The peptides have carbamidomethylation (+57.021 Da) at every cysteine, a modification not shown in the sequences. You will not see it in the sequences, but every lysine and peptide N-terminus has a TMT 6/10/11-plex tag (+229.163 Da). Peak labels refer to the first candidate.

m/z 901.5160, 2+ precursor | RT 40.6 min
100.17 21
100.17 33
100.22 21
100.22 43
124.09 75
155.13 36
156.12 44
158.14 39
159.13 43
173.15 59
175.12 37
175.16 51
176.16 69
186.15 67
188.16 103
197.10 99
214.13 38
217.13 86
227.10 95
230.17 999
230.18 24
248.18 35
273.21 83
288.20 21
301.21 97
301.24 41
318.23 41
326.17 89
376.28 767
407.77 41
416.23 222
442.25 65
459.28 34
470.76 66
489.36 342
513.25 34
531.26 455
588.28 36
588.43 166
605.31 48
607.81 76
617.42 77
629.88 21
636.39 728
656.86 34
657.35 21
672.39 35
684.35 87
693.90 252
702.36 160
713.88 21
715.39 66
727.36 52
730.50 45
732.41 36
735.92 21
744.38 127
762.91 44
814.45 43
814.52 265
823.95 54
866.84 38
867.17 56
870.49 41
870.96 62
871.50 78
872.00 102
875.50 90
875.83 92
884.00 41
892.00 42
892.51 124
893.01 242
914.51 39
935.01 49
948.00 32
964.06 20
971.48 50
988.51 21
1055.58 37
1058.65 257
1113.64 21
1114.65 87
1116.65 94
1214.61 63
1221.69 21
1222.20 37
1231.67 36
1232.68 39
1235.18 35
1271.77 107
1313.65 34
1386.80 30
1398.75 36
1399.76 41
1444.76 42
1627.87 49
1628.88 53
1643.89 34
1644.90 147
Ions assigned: 376.28 = y1 | 489.36 = y2 | 588.43 = y3 | 814.52 = y5 | 1058.65 = y7 | 1271.77 = y9 | 636.39 = y9^2 | 1386.80 = y10 | 693.90 = y10^2 | 301.21 = b1 | 416.23 = b2 | 531.26 = b3 | 588.28 = b4 | 744.38 = b5 | 988.51 = b7 | 1214.61 = b9 | 607.81 = b9^2 | 657.35 = b10^2 | 713.88 = b11^2 | 513.25 = b3-H2O | 727.36 = b5-NH3 | 971.48 = b7-NH3 | 273.21 = a1 | 892.51 = prec-H2O^2 | 893.01 = prec-NH3^2 | 214.13 = internal-GR | 227.10 = internal-PQ(+0.98) | 326.17 = internal-PQ(+0.98)V | 230.17 = intact tag
Possible sequences: {"ADDGRPFPQ(+0.98)VIK": "98%"}
Modified residues: deamidation on Q9
Theoretical neutral mass: 1801.0140 Da
Matched intensity: 61%
Bonds covered: 9 of 11
Neutral mass: 1801.017 Da
Order not shown by the fragments: P6-F7, P8-Q9

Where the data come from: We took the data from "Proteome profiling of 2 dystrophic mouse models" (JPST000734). organism=Mus musculus. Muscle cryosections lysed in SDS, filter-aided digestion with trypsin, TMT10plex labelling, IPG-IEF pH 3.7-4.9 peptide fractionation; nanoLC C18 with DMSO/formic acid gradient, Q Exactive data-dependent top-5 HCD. The sample: strain: C57BL/6 background; material: tibialis anterior muscle; health: mixed: healthy and Duchenne muscular dystrophy models; multiplexed genotypes: wild type, mdx, mdx52 (3 mice each); fraction: IEF fraction 43. Protein digestion was performed with trypsin. Which instrument and fragmentation? Q Exactive and HCD.